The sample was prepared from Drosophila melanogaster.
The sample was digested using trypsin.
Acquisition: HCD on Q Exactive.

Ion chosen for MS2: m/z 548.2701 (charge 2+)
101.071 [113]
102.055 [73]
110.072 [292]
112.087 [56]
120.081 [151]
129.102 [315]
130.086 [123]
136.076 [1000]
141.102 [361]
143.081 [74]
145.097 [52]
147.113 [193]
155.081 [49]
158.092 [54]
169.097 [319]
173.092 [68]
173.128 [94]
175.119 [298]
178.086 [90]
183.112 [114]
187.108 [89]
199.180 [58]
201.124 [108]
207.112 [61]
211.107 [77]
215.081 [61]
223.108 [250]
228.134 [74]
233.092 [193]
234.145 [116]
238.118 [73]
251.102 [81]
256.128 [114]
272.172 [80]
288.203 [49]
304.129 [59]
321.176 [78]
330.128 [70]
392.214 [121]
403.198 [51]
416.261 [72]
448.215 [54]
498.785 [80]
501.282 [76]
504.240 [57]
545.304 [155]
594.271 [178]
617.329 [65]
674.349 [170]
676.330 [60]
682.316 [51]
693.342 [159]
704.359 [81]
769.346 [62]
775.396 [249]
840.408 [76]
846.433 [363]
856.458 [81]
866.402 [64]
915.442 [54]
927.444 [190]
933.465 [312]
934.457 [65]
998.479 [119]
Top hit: PASFVSDASSK (high)
Modified residues: none
Formula: C47H74N12O18
Monoisotopic mass: 1094.5244 Da
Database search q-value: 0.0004
Protein: Eukaryotic translation initiation factor 2 subunit 3 (eIF2gamma, Q24208)
Position in protein: 98-108
Protein's organism: Drosophila melanogaster
Assigned peaks: y1 147.113, y2 234.145, y3 321.176, y4 392.214, y6 594.271, y7 693.342, y8 840.408, y9 927.444, y10 998.479, b2 169.097, b3 256.128, b4 403.198, y1-H2O 129.102, y1-NH3 130.086, b3-H2O 238.118, a2 141.102, a3 228.134, immonium F 120.081